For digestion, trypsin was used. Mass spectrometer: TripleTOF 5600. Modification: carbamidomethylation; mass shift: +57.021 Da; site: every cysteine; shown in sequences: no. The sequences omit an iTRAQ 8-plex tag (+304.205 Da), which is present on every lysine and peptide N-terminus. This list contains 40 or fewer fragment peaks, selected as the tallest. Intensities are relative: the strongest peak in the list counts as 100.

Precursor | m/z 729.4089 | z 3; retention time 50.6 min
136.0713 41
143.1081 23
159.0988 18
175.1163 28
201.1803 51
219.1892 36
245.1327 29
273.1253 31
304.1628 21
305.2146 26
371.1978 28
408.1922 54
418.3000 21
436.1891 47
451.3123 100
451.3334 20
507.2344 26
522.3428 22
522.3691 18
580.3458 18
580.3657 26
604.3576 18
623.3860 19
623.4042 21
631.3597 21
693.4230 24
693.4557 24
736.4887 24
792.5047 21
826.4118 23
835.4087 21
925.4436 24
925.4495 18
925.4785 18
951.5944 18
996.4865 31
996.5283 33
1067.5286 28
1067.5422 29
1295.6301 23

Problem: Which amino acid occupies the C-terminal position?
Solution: Lysine (K)

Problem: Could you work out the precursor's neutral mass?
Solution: Evaluating 3 × (m/z − 1.00728) gives 2185.205 Da.

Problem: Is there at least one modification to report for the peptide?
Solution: No.

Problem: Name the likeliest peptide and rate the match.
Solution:
1. DENYVAALDVVLEK [99%]

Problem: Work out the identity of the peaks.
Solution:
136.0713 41 unassigned
143.1081 23 unassigned
159.0988 18 unassigned
175.1163 28 unassigned
201.1803 51 unassigned
219.1892 36 unassigned
245.1327 29 unassigned
273.1253 31 unassigned
304.1628 21 unassigned
305.2146 26 unassigned
371.1978 28 unassigned
408.1922 54 unassigned
418.3000 21 unassigned
436.1891 47 unassigned
451.3123 100 y1+
451.3334 20 unassigned
507.2344 26 unassigned
522.3428 22 unassigned
522.3691 18 unassigned
580.3458 18 unassigned
580.3657 26 y2+
604.3576 18 unassigned
623.3860 19 unassigned
623.4042 21 unassigned
631.3597 21 unassigned
693.4230 24 unassigned
693.4557 24 y3+
736.4887 24 unassigned
792.5047 21 y4+
826.4118 23 unassigned
835.4087 21 unassigned
925.4436 24 unassigned
925.4495 18 b5+
925.4785 18 unassigned
951.5944 18 unassigned
996.4865 31 b6+
996.5283 33 unassigned
1067.5286 28 b7+
1067.5422 29 unassigned
1295.6301 23 b9+

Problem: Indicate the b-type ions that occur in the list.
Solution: b5, b6, b7 and b9.

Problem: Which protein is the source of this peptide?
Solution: ACT domain-containing protein (Ahy_B03g068763, A0A445AAT5), residues 147 to 160; the same sequence is also encoded elsewhere (other genes: 1).